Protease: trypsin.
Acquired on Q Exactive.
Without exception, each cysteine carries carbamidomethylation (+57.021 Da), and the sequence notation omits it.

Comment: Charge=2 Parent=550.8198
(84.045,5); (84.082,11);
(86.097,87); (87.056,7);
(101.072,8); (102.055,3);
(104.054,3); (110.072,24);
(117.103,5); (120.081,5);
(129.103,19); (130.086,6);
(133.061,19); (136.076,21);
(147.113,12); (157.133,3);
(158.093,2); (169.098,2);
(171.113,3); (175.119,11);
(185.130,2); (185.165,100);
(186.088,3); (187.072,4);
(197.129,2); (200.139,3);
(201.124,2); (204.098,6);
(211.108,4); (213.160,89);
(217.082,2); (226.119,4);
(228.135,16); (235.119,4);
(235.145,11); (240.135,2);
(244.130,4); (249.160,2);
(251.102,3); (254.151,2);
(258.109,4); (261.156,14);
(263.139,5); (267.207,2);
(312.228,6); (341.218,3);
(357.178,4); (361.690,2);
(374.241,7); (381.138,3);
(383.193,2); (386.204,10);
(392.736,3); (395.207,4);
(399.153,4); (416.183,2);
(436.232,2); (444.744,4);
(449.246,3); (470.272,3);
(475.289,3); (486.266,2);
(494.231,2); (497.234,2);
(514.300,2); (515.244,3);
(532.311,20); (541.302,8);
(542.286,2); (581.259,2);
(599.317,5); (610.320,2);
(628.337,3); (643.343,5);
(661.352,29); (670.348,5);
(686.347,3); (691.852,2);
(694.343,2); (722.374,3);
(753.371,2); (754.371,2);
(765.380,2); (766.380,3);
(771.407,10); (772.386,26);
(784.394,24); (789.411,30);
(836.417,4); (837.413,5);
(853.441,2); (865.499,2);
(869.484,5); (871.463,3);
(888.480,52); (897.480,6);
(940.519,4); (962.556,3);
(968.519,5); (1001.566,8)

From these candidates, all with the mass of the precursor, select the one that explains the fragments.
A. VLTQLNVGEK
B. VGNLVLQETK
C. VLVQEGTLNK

Choice C, VLVQEGTLNK. Matched b and y ions by option: 5 for A, 2 for B and 13 for C.

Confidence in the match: 99%
Ions assigned: y1 at 147.113 | y2 at 261.156 | y3 at 374.241 | y4 at 475.289 | y5 at 532.311 | y6 at 661.352 | y7 at 789.411 | y7++ at 395.207 | y8 at 888.480 | y8++ at 444.744 | y9 at 1001.566 | b2 at 213.160 | b3 at 312.228 | y1-H2O at 129.103 | y1-NH3 at 130.086 | y2-NH3 at 244.130 | y5-H2O at 514.300 | y6-H2O at 643.343 | y7-H2O at 771.407 | y7-NH3 at 772.386 | y7-H2O++ at 386.204 | y8-NH3++ at 436.232 | a2 at 185.165 | EG internal at 187.072 | VQ-CO internal at 200.139 | VQ internal at 228.135 | QE internal at 258.109 | LVQ internal at 341.218 | VQE internal at 357.178 | QEGT internal at 416.183 | immonium E-H2O at 84.045 | immonium K-NH3 at 84.082 | immonium L/I at 86.097 | immonium N at 87.056 | immonium Q at 101.072 | immonium E at 102.055